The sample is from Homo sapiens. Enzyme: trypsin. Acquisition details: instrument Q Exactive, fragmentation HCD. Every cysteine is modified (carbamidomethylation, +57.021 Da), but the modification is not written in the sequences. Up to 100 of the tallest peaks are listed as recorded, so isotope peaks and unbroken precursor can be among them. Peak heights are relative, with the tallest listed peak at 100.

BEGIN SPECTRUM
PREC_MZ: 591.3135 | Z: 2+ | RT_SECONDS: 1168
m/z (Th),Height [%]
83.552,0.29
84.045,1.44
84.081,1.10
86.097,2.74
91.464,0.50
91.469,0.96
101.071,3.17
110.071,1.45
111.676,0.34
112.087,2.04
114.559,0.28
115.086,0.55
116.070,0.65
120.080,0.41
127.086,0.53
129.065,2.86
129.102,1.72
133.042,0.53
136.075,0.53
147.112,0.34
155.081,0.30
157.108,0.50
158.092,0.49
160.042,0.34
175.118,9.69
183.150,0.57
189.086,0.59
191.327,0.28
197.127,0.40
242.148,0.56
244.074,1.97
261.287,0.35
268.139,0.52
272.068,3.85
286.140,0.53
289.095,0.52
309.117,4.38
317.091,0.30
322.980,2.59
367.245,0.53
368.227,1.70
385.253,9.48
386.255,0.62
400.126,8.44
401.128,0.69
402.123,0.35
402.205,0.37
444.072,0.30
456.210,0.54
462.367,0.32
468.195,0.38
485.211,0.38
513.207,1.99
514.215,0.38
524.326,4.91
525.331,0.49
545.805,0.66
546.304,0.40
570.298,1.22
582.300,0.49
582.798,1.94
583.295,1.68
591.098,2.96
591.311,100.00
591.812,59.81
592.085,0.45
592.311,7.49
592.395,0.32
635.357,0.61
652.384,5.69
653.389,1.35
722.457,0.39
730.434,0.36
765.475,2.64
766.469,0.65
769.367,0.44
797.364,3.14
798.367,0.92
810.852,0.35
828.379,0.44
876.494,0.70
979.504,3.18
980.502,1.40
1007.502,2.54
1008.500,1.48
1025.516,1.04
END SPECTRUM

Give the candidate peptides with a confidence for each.
(pyro)-QCQLQRPLR (confident, 98%)

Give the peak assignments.
a1+ = 84.045; L/I immonium = 86.097; Q immonium = 101.071; R-NH3 immonium = 112.087; C(cam) immonium = 133.042; y1-H2O+ = 157.108; y1-NH3+ = 158.092; y1+ = 175.118; internal QL = 242.148; a2+ = 244.074; b2+ = 272.068; internal CQ = 289.095; y3-H2O+ = 367.245; y3-NH3+ = 368.227; y3+ = 385.253; y3+ 13C = 386.255; b3+ = 400.126; b3+ 13C = 401.128; a4+ = 485.211; b4+ = 513.207; b4+ 13C = 514.215; y4-NH3+ = 524.326; y4-NH3+ 13C = 525.331; parent-H2O++ = 582.300; parent-NH3++ = 582.798; parent-NH3++ 13C = 583.295; parent++ = 591.311; parent++ 13C = 591.812; parent++ 13C2 = 592.311; y5-NH3+ = 652.384; y5-NH3+ 13C = 653.389; y6-NH3+ = 765.475; a6+ = 769.367; b6+ = 797.364; b6+ 13C = 798.367; a8+ = 979.504; a8+ 13C = 980.502; b8+ = 1007.502; b8+ 13C = 1008.500

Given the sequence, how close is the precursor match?
The calculated m/z equals 591.3140; accordingly, the error equals -0.9 ppm.

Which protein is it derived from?
Endosialin (CD248, Q9HCU0), residues 93 to 101.

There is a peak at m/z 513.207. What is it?
The peak at m/z 513.207 is the ion b4+, which here means the first 4 residues (QCQL), charge 1+.